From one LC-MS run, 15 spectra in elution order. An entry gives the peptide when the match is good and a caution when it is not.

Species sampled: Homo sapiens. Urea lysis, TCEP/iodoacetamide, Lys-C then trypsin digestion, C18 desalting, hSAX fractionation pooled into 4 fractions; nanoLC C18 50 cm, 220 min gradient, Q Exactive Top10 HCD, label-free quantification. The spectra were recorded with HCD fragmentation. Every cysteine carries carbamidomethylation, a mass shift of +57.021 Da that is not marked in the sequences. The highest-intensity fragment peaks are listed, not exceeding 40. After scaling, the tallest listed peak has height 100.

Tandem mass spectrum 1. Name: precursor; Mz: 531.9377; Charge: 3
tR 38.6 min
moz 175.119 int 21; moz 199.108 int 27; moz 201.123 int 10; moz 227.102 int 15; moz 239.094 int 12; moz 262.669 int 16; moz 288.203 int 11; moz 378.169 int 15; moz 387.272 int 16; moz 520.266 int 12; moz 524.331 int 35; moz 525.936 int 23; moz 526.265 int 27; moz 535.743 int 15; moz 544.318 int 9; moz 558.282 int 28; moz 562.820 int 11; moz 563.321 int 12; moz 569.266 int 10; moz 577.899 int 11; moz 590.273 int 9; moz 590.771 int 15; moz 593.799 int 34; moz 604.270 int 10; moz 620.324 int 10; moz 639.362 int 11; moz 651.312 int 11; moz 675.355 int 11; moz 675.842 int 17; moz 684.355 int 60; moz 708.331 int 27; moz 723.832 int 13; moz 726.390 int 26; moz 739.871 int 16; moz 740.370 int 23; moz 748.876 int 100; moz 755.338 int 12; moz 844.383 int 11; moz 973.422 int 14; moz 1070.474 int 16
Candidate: PEQDREISDHVLR (prob. 0.99)
Fragment assignments:
- 175.119: y1
- 288.203: y2
- 387.272: y3
- 524.331: y4
- 262.669: y4^2
- 639.362: y5
- 726.390: y6
- 620.324: y10^2
- 684.355: y11^2
- 748.876: y12^2
- 227.102: b2
- 755.338: b6
- 378.169: b6^2
- 1070.474: b9
- 535.743: b9^2
- 604.270: b10^2
- 675.355: y11-H2O^2
- 675.842: y11-NH3^2
- 739.871: y12-H2O^2
- 740.370: y12-NH3^2
- 199.108: a2
- 525.936: precursor-H2O^3
- 526.265: precursor-NH3^3
- 201.123: int(IS)

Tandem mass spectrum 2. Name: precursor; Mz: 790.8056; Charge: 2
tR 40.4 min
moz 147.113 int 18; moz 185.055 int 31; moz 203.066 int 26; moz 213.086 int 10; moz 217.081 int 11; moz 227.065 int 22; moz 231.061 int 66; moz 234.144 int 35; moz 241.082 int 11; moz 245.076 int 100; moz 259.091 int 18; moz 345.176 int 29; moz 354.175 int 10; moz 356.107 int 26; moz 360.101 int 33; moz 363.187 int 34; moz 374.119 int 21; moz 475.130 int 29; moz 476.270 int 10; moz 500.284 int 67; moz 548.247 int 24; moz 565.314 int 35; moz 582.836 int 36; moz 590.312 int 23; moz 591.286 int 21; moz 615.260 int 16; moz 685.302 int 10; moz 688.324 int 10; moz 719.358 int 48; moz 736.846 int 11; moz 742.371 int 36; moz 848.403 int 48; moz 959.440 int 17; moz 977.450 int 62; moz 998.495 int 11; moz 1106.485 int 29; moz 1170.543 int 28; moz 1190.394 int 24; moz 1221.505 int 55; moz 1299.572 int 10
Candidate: DDEDEEEENIESK (prob. 0.99)
Fragment assignments:
- 147.113: y1
- 234.144: y2
- 363.187: y3
- 476.270: y4
- 590.312: y5
- 719.358: y6
- 848.403: y7
- 977.450: y8
- 1106.485: y9
- 1221.505: y10
- 231.061: b2
- 360.101: b3
- 475.130: b4
- 345.176: y3-H2O
- 959.440: y8-H2O
- 203.066: a2
- 217.081: int(ES)
- 227.065: int(DE-H2O)
- 241.082: int(EE-H2O)
- 245.076: int(DE)
- 259.091: int(EE)
- 356.107: int(EDE-H2O)
- 374.119: int(EDE)

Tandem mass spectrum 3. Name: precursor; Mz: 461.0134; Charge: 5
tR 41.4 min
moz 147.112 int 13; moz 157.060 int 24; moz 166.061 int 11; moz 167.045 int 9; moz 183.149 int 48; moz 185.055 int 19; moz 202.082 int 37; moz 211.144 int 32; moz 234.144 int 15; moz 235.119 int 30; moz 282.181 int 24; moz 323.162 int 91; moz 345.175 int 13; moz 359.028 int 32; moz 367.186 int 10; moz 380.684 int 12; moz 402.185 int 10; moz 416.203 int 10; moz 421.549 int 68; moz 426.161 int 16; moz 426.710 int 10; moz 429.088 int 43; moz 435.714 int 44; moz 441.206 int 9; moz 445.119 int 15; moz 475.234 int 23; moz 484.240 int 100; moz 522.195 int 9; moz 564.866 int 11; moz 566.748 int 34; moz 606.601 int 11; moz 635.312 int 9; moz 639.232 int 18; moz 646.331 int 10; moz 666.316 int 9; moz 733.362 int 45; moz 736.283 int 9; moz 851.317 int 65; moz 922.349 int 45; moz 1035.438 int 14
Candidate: SNPLAPDGHDVDDPHSFHQSK via the M+1 peak (prob. 0.90)
Fragment assignments:
- 147.112: y1
- 234.144: y2
- 646.331: y5
- 733.362: y6
- 367.186: y6^2
- 435.714: y7^2
- 484.240: y8^2
- 323.162: y8^3
- 606.601: y16^3
- 202.082: b2
- 345.175: y3-NH3
- 426.710: y7-H2O^2
- 475.234: y8-H2O^2
- 185.055: b2-NH3
- 183.149: int(PL-CO)
- 211.144: int(PL)
- 235.119: int(PH)
- 282.181: int(PLA)
- 522.195: int(PDGHD)

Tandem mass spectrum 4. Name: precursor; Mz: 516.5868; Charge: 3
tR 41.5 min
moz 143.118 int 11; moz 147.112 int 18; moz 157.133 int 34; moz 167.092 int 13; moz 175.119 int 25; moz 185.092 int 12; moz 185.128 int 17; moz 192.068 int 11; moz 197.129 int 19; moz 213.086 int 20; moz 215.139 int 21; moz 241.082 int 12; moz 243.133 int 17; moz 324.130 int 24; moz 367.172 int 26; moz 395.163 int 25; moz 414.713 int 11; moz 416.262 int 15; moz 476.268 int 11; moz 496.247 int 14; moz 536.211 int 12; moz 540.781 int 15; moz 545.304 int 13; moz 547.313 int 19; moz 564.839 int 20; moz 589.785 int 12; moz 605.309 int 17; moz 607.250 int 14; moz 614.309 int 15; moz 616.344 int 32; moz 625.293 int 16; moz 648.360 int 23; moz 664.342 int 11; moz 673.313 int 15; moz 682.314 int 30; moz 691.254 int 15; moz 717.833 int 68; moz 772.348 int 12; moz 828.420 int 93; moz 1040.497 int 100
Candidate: LAEGHPDPDAELQR (prob. 0.99)
Fragment assignments:
- 175.119: y1
- 416.262: y3
- 545.304: y4
- 616.344: y5
- 828.420: y7
- 414.713: y7^2
- 1040.497: y9
- 682.314: y12^2
- 717.833: y13^2
- 185.128: b2
- 605.309: b6
- 673.313: y12-H2O^2
- 157.133: a2
- 185.092: int(PD-CO)
- 213.086: int(PD)
- 215.139: int(EL-CO)
- 243.133: int(EL)
- 324.130: int(EGH)

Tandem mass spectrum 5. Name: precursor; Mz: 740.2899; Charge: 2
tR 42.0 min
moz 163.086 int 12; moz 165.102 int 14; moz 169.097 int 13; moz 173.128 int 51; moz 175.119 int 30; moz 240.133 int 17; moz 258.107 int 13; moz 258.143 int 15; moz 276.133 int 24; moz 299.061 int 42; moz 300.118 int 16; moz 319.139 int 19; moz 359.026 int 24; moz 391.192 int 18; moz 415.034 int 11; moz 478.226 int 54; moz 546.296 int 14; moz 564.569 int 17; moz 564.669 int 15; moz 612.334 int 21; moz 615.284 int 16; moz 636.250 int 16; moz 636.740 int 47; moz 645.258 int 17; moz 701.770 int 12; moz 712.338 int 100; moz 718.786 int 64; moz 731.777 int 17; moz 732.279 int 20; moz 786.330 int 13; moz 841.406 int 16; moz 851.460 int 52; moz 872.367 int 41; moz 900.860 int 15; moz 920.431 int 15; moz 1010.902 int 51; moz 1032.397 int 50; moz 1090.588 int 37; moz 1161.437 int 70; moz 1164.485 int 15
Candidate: (+43.01)-FQECCPHSTDR (prob. 0.99)
Fragment assignments:
- 175.119: y1
- 391.192: y3
- 478.226: y4
- 615.284: y5
- 712.338: y6
- 872.367: y7
- 1032.397: y8
- 1161.437: y9
- 645.258: y10^2
- 319.139: b2
- 636.250: y10-H2O^2
- 636.740: y10-NH3^2
- 163.086: a1
- 731.777: precursor-NH3^2
- 258.107: int(QE)
- 732.279: precursor-NH3^2 M+1

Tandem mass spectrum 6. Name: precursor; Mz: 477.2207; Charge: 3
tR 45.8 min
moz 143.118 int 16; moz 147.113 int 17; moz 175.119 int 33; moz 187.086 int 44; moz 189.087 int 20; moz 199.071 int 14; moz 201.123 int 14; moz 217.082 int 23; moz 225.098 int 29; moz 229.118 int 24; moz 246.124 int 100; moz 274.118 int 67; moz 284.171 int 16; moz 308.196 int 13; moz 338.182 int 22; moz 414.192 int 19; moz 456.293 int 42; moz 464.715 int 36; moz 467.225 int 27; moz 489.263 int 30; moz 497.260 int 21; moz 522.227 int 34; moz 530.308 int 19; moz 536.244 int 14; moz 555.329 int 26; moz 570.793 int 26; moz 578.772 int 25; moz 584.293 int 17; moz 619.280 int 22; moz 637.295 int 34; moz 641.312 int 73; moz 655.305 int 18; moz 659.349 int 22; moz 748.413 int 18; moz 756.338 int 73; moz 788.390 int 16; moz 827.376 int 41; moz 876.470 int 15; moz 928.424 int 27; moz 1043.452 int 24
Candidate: SWIDTADGSANHR (prob. 0.99)
Fragment assignments:
- 175.119: y1
- 497.260: y4
- 584.293: y5
- 641.312: y6
- 756.338: y7
- 827.376: y8
- 414.192: y8^2
- 928.424: y9
- 464.715: y9^2
- 1043.452: y10
- 522.227: y10^2
- 578.772: y11^2
- 274.118: b2
- 246.124: a2
- 189.087: int(DT-CO)
- 199.071: int(DT-H2O)
- 201.123: int(ID-CO)
- 217.082: int(DT)
- 229.118: int(ID)

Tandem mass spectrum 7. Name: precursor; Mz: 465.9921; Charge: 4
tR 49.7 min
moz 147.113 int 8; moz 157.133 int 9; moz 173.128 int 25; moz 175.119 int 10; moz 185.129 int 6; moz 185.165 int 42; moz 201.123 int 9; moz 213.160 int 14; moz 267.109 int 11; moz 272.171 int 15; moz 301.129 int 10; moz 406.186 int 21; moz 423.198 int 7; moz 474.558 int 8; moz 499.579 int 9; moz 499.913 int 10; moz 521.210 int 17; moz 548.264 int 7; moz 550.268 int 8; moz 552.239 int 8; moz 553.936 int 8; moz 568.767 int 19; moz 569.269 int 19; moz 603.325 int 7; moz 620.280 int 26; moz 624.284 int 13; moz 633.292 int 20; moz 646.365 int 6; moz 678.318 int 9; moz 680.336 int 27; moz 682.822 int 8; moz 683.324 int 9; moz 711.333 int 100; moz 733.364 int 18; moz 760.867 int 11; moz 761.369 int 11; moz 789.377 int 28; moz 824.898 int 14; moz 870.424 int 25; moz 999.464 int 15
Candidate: VLAGVGVEHEHLVDCAR (prob. 0.99)
Fragment assignments:
- 175.119: y1
- 406.186: y3
- 521.210: y4
- 620.280: y5
- 733.364: y6
- 870.424: y7
- 999.464: y8
- 568.767: y9^2
- 633.292: y10^2
- 682.822: y11^2
- 711.333: y12^2
- 474.558: y12^3
- 760.867: y13^2
- 789.377: y14^2
- 824.898: y15^2
- 550.268: y15^3
- 213.160: b2
- 624.284: y10-H2O^2
- 185.165: a2
- 157.133: int(LA-CO)
- 185.129: int(LA)
- 267.109: int(EH)
- 423.198: int(GVEH)
- 569.269: y9^2 M+1
- 683.324: y11^2 M+1
- 761.369: y13^2 M+1

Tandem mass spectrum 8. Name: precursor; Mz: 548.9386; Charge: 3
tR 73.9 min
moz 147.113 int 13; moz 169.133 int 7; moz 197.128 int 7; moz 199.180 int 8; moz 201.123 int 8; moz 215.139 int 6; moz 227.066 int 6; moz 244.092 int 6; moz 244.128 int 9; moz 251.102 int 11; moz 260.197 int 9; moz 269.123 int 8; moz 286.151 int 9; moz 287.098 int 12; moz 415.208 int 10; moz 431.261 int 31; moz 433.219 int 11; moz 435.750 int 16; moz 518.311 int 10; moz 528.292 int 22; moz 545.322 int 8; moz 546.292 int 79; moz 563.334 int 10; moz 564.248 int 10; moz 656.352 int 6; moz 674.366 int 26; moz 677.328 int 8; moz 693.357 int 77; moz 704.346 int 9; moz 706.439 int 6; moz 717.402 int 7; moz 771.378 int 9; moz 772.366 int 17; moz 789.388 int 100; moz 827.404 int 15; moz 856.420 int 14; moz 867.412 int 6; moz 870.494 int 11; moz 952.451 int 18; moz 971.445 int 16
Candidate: ERFLQDYFDGNLK (prob. 0.99)
Fragment assignments:
- 147.113: y1
- 260.197: y2
- 431.261: y4
- 546.292: y5
- 693.357: y6
- 856.420: y7
- 971.445: y8
- 286.151: b2
- 433.219: b3
- 674.366: b5
- 789.388: b6
- 952.451: b7
- 269.123: b2-NH3
- 415.208: b3-H2O
- 528.292: b4-H2O
- 656.352: b5-H2O
- 771.378: b6-H2O
- 772.366: b6-NH3
- 244.092: int(QD)
- 287.098: int(DGN)
- 545.322: int(RFLQ)

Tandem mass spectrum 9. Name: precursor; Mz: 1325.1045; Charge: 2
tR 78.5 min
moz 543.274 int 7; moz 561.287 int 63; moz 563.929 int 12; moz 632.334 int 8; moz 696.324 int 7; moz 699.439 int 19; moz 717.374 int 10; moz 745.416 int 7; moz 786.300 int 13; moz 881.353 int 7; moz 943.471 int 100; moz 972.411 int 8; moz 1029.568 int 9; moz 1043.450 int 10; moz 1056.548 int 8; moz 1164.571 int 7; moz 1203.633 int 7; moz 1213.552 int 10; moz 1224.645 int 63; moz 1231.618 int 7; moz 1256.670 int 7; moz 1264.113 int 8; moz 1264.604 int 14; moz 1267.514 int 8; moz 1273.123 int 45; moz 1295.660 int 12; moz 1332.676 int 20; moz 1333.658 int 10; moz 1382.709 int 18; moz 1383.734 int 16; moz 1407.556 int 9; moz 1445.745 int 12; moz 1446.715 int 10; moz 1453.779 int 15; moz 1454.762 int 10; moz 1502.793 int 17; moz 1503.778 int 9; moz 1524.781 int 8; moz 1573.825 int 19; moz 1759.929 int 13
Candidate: ADEDSSYLDEAASAPAIPEGVPTDTK (prob. 0.90)
Fragment assignments:
- 561.287: y5
- 717.374: y7
- 943.471: y9
- 1056.548: y10
- 1224.645: y12
- 1295.660: y13
- 1382.709: y14
- 1524.781: y16
- 881.353: b8
- 1267.514: b12
- 543.274: y5-H2O
- 1407.556: b14-H2O

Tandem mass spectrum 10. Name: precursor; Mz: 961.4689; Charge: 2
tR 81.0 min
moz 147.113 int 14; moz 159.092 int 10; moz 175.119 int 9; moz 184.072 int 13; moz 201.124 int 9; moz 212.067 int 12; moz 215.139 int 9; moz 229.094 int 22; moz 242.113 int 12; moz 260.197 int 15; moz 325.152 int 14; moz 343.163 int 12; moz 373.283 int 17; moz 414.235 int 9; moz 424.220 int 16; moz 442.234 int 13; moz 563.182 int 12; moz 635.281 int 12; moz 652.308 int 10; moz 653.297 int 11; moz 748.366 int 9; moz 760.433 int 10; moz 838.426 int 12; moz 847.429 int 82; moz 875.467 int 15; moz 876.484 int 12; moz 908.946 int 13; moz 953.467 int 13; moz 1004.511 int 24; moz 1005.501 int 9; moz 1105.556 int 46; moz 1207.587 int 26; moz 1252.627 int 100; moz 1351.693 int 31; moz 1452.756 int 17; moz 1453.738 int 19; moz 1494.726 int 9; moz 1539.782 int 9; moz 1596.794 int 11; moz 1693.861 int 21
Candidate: NNPGSTVFTEDCNILLK (prob. 0.99)
Fragment assignments:
- 147.113: y1
- 260.197: y2
- 373.283: y3
- 760.433: y6
- 875.467: y7
- 1004.511: y8
- 1105.556: y9
- 1252.627: y10
- 1351.693: y11
- 1452.756: y12
- 1539.782: y13
- 1596.794: y14
- 1693.861: y15
- 847.429: y15^2
- 229.094: b2
- 838.426: y15-H2O^2
- 212.067: b2-NH3
- 652.308: b7-H2O
- 653.297: b7-NH3
- 201.124: int(TV)
- 242.113: int(PGS)
- 343.163: int(PGST)

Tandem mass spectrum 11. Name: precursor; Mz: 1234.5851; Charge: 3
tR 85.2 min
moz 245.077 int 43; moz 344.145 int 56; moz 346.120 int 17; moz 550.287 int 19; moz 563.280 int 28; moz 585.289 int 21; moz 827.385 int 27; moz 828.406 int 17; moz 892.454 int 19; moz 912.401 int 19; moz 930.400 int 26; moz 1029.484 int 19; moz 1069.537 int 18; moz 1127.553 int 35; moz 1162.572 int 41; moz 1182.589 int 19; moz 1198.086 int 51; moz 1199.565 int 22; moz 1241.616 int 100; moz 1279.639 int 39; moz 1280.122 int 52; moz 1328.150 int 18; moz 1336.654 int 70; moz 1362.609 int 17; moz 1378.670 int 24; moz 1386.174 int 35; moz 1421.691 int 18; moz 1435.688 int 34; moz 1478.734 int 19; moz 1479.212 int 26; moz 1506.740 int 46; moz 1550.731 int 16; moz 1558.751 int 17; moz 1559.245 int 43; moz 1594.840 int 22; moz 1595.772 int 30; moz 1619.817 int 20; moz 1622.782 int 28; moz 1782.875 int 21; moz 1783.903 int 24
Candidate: EDVLGACNAVNYAADNQIYIAGHPAFVNYSTSQK via the M+1 peak (prob. 0.90)
Fragment assignments:
- 550.287: y5
- 827.385: y7
- 1241.616: y11
- 1378.670: y12
- 1435.688: y13
- 1506.740: y14
- 1619.817: y15
- 1782.875: y16
- 1069.537: y19^2
- 1162.572: y21^2
- 1198.086: y22^2
- 1279.639: y23^2
- 1336.654: y24^2
- 1386.174: y25^2
- 1421.691: y26^2
- 1478.734: y27^2
- 1558.751: y28^2
- 1622.782: y30^2
- 245.077: b2
- 344.145: b3
- 585.289: b6
- 930.400: b9
- 1029.484: b10
- 1127.553: y10-NH3
- 1328.150: y24-NH3^2
- 912.401: b9-H2O
- 346.120: int(ACN)
- 1559.245: y28^2 M+1

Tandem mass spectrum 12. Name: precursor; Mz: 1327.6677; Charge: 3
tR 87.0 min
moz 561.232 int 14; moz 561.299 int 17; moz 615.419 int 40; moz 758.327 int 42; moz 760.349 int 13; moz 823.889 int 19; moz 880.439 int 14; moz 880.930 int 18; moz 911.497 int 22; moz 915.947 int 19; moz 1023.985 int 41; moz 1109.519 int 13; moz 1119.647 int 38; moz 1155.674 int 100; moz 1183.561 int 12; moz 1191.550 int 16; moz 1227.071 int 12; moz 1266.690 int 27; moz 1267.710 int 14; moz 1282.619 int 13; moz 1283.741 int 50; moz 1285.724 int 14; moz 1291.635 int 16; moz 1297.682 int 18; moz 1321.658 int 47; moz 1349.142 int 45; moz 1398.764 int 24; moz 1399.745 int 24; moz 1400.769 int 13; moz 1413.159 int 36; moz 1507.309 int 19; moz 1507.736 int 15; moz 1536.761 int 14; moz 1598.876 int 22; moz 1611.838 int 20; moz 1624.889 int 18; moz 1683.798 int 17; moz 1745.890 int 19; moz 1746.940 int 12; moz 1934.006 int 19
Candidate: ALFCHEPCRPLHQLATDSTFSLDQPGGTLDLTLIR via the M+1 peak (prob. 0.90)
Fragment assignments:
- 615.419: y5
- 1155.674: y11
- 1283.741: y12
- 1398.764: y13
- 1598.876: y15
- 1934.006: y18
- 1611.838: y29^2
- 758.327: b6
- 823.889: b13^2
- 880.439: b14^2
- 915.947: b15^2
- 1023.985: b17^2
- 1191.550: b20^2
- 1291.635: b22^2
- 1349.142: b23^2
- 1413.159: b24^2
- 1266.690: y12-NH3
- 1109.519: b19-NH3^2
- 1282.619: b22-H2O^2
- 1321.658: precursor-NH3^3

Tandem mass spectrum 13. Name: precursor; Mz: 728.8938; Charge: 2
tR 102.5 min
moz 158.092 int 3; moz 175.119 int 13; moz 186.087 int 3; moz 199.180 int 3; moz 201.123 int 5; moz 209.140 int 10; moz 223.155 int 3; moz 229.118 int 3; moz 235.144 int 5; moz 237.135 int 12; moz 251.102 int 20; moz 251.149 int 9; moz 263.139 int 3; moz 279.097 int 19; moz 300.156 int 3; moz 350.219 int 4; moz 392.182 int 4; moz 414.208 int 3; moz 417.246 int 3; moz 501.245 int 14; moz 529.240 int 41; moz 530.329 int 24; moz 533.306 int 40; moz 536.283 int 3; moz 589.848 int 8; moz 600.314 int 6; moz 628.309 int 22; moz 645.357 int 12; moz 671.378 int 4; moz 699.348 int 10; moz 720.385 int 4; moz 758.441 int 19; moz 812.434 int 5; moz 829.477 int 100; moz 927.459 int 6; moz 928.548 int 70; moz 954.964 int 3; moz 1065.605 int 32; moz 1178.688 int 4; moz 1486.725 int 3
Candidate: DYLHVALDLLER (prob. 0.99)
Fragment assignments:
- 175.119: y1
- 417.246: y3
- 530.329: y4
- 645.357: y5
- 758.441: y6
- 829.477: y7
- 928.548: y8
- 1065.605: y9
- 533.306: y9^2
- 1178.688: y10
- 589.848: y10^2
- 671.378: y11^2
- 279.097: b2
- 392.182: b3
- 529.240: b4
- 628.309: b5
- 699.348: b6
- 812.434: b7
- 927.459: b8
- 158.092: y1-NH3
- 251.102: a2
- 501.245: a4
- 600.314: a5
- 720.385: precursor-NH3^2
- 201.123: int(LD-CO)
- 209.140: int(HV-CO)
- 223.155: int(LH-CO)
- 229.118: int(LD)
- 237.135: int(HV)
- 251.149: int(LH)
- 300.156: int(ALD)
- 350.219: int(LHV)

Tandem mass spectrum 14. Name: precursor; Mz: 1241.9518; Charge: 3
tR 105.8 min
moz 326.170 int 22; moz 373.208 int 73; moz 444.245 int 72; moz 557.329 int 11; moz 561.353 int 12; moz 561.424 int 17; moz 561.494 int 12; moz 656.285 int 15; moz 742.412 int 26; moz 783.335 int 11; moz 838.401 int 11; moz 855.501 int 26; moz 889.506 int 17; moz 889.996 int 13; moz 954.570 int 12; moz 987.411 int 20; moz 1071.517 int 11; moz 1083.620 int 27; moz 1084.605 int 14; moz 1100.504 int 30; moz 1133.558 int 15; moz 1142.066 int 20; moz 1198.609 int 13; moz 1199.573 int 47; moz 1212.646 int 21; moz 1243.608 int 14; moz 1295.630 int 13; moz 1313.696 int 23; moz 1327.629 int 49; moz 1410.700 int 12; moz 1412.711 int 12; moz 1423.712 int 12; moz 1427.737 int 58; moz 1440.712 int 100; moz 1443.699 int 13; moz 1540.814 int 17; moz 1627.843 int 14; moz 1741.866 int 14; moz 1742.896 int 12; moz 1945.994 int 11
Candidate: NEDSTVHGFLVQLPLDSENSINTEEVINAIAPEK via the M+1 peak (prob. 0.90)
Fragment assignments:
- 373.208: y3
- 444.245: y4
- 557.329: y5
- 742.412: y7
- 855.501: y8
- 954.570: y9
- 1083.620: y10
- 1212.646: y11
- 1313.696: y12
- 1427.737: y13
- 1540.814: y14
- 1627.843: y15
- 1741.866: y16
- 1142.066: y21^2
- 1198.609: y22^2
- 783.335: b7
- 987.411: b9
- 1100.504: b10
- 1199.573: b11
- 1327.629: b12
- 1440.712: b13
- 1410.700: y13-NH3
- 1133.558: y21-NH3^2
- 1423.712: b13-NH3
- 1412.711: a13
- 326.170: int(PLD)
- 656.285: int(PLDSEN)

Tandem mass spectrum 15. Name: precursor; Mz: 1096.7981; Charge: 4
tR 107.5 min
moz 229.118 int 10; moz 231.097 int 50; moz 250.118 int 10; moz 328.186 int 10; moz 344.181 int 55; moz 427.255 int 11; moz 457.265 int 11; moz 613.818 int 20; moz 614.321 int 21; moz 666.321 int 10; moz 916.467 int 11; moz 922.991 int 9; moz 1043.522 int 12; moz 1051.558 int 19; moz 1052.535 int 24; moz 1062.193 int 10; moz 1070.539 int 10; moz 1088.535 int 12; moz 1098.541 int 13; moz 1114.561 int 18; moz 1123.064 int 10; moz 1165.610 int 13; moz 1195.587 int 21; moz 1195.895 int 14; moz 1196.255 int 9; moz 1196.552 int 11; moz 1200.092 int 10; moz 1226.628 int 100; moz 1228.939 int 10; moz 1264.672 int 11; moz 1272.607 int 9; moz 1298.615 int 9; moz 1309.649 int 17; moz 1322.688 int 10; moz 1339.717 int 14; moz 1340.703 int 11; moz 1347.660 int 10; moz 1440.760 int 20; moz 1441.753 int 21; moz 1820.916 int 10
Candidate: TELINQTNEVNQGDALEHNFSAIYGALTLPVNHIFSEQR via the M+1 peak (prob. 0.80)
Fragment assignments:
- 666.321: y5
- 916.467: y7
- 1226.628: y10
- 613.818: y10^2
- 1339.717: y11
- 1440.760: y12
- 922.991: y16^2
- 1228.939: y33^3
- 1309.649: y35^3
- 231.097: b2
- 344.181: b3
- 457.265: b4
- 1322.688: y11-NH3
- 229.118: int(EV)
- 614.321: y10^2 M+1
- 1441.753: y12 M+1